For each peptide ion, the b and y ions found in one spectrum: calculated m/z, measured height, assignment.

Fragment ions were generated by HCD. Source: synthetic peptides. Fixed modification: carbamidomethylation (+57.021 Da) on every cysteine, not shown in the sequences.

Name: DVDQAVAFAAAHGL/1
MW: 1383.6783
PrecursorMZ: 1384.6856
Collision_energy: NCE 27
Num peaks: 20
326.182 340 y3
397.219 140 y4
468.257 440 y5
529.225 230 b5
539.294 500 y6
628.294 300 b6
686.362 340 y7
699.331 350 b7
757.399 519 y8
846.399 270 b8
856.468 140 y9
917.436 420 b9
927.505 130 y10
988.473 460 b10
1055.563 320 y11
1059.510 420 b11
1170.590 100 y12
1196.569 999 b12
1253.591 410 b13
1269.659 130 y13

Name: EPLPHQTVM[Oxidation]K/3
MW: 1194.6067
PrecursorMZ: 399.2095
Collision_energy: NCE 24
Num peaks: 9
147.113 20 y1
294.148 30 y2
380.195 320 y6²⁺
393.217 20 y3
428.721 999 y7²⁺
485.263 120 y8²⁺
494.264 30 y4
622.323 70 y5
759.382 30 y6

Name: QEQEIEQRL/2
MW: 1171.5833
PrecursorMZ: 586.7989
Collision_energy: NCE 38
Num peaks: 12
132.102 20 y1
258.108 450 b2
288.203 150 y2
386.167 40 b3
416.262 699 y3
515.210 10 b4
521.252 280 b8²⁺
545.304 999 y4
658.388 649 y5
787.431 519 y6
915.489 500 y7
1044.532 120 y8

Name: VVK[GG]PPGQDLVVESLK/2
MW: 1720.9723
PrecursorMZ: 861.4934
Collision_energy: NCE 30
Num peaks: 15
147.113 20 y1
199.144 60 b2
347.229 20 y3
441.282 420 b3
476.271 30 y4
575.340 30 y5
592.830 50 y11²⁺
641.356 659 y12²⁺
762.425 260 y13²⁺
787.492 20 y7
902.519 20 y8
935.495 60 b8
1087.599 80 y10
1184.652 170 y11
1281.705 999 y12

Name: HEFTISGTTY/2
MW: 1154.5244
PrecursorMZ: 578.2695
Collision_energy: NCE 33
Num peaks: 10
182.081 999 y1
267.109 390 b2
283.129 519 y2
414.177 150 b3
515.225 210 b4
628.309 350 b5
715.341 140 b6
772.362 130 b7
873.410 120 b8
974.458 60 b9

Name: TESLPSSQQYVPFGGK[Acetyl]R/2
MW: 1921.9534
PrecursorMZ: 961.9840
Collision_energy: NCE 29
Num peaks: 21
175.119 30 y1
231.098 120 b2
318.130 190 b3
402.246 20 y3
431.214 20 b4
459.267 60 y4
606.336 20 y5
703.389 999 y6
746.881 340 y13²⁺
802.457 150 y7
803.423 60 y14²⁺
958.448 10 b9
965.520 150 y8
1093.579 110 y9
1121.511 10 b10
1220.579 10 b11
1221.637 60 y10
1308.670 60 y11
1395.702 50 y12
1492.754 410 y13
1692.870 10 y15

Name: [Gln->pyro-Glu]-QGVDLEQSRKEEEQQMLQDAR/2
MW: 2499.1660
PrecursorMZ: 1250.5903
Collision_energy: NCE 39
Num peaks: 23
175.119 240 y1
246.156 999 y2
268.129 80 b3
361.183 50 y3
383.156 380 b4
489.242 40 y4
496.240 100 b5
602.326 50 y5
625.283 40 b6
733.366 40 y6
820.382 10 b14²⁺
861.425 30 y7
938.453 20 y15²⁺
989.483 60 y8
996.474 30 b9
1059.516 30 y17²⁺
1118.526 40 y9
1124.569 20 b10
1247.568 30 y10
1376.611 30 y11
1382.655 20 b12
1504.706 40 y12
1511.697 20 b13

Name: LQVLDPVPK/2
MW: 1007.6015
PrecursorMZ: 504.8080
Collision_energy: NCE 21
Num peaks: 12
242.150 789 b2
244.166 170 y2
341.218 210 b3
440.287 200 y4
448.266 90 y8²⁺
454.302 30 b4
555.314 90 y5
569.329 90 b5
668.398 340 y6
765.451 80 b7
767.466 999 y7
895.525 30 y8

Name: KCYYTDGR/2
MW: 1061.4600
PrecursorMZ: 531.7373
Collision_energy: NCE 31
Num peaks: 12
175.119 80 y1
232.140 599 y2
289.133 140 b2
347.167 40 y3
448.215 120 y4
452.196 40 b3
467.690 60 y7²⁺
611.278 340 y5
615.260 20 b4
774.342 779 y6
831.334 140 b6
934.372 999 y7

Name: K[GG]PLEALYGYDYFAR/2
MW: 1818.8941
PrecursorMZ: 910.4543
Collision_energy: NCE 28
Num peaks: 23
175.119 120 y1
246.156 110 y2
340.198 549 b2
393.224 70 y3
453.282 669 b3
556.288 450 y4
582.325 539 b4
653.362 400 b5
671.315 100 y5
766.446 450 b6
789.385 230 y13²⁺
834.378 130 y6
891.400 849 y7
929.509 420 b7
986.531 110 b8
1054.463 999 y8
1149.594 100 b9
1167.547 619 y9
1238.584 889 y10
1264.621 180 b10
1367.627 629 y11
1480.711 629 y12
1577.763 609 y13

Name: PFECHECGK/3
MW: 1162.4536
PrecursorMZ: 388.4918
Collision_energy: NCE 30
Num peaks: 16
147.113 340 y1
204.134 370 y2
245.128 180 b2
315.637 230 y5²⁺
336.134 130 b5²⁺
364.165 539 y3
374.171 30 b3
395.652 549 y6²⁺
400.655 100 b6²⁺
460.173 250 y7²⁺
493.208 450 y4
533.708 999 y8²⁺
534.202 360 b4
630.266 450 y5
790.297 629 y6
919.340 200 y7

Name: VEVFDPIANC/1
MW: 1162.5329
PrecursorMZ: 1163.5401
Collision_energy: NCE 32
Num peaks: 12
179.048 200 y1
229.118 609 b2
293.091 240 y2
328.187 340 b3
364.129 340 y3
475.255 70 b4
574.265 999 y5
590.282 280 b5
687.335 150 b6
689.292 120 y6
800.419 110 b7
871.456 190 b8

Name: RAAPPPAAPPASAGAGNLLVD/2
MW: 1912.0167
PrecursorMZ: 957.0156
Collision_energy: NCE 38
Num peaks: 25
228.146 30 b2
233.113 30 y2
299.183 190 b3
396.235 60 b4
463.764 30 b10²⁺
493.288 30 b5
499.283 30 b11²⁺
542.799 30 b12²⁺
578.317 20 b13²⁺
606.828 110 b14²⁺
642.346 40 b15²⁺
661.378 180 b7
670.857 40 b16²⁺
727.879 20 b17²⁺
732.415 999 b8
784.421 50 b18²⁺
829.468 40 b9
997.558 90 b11
1084.590 70 b12
1155.627 60 b13
1181.616 40 y13
1212.648 50 b14
1283.686 40 b15
1340.707 30 b16
1454.750 30 b17